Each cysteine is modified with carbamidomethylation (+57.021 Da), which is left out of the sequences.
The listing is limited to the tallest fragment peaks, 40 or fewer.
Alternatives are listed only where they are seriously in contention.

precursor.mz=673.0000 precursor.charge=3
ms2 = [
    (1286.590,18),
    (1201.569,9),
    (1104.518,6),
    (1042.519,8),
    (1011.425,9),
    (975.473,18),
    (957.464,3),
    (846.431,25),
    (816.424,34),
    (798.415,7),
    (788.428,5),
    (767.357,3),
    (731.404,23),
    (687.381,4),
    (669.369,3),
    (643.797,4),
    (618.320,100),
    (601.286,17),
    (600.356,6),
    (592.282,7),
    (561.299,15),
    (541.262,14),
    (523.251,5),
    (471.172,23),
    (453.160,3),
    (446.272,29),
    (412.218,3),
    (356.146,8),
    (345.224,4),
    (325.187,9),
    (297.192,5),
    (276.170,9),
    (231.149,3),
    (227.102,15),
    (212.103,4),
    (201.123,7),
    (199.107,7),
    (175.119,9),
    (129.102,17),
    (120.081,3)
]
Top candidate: KFPGGLSEPEEDIGDTAVR
Confidence: secure
Other contenders: nothing close
Modifications: none
Share of listed intensity explained: 91%
Bonds covered: 13 of 18
Source protein: Nucleoside diphosphate-linked moiety X motif 6 (NUDT6, P53370)
Protein positions: 172-190
Neutral mass: 2015.978 Da
Residues the ladder does not order: K1-F2, P3-L6, A17-V18
Fragment annotation: 175.119 is y1, 345.224 is y3, 446.272 is y4, 561.299 is y5, 618.320 is y6, 731.404 is y7, 846.431 is y8, 975.473 is y9, 1104.518 is y10, 1201.569 is y11, 601.286 is y11²⁺, 276.170 is b2, 600.356 is b6, 687.381 is b7, 816.424 is b8, 1042.519 is b10, 1286.590 is b12, 643.797 is b12²⁺, 957.464 is y9-H2O, 592.282 is y11-H2O²⁺, 669.369 is b7-H2O, 798.415 is b8-H2O, 788.428 is a8, 199.107 is int. EP-CO, 201.123 is int. LS, 212.103 is int. PGG, 227.102 is int. EP, 325.187 is int. PGGL, 356.146 is int. EPE, 412.218 is int. PGGLS, 471.172 is int. PEED, 541.262 is int. PGGLSE, 120.081 is immonium F

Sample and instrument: In terms of species, the sample is from Homo sapiens. The peptide ions were fragmented by HCD.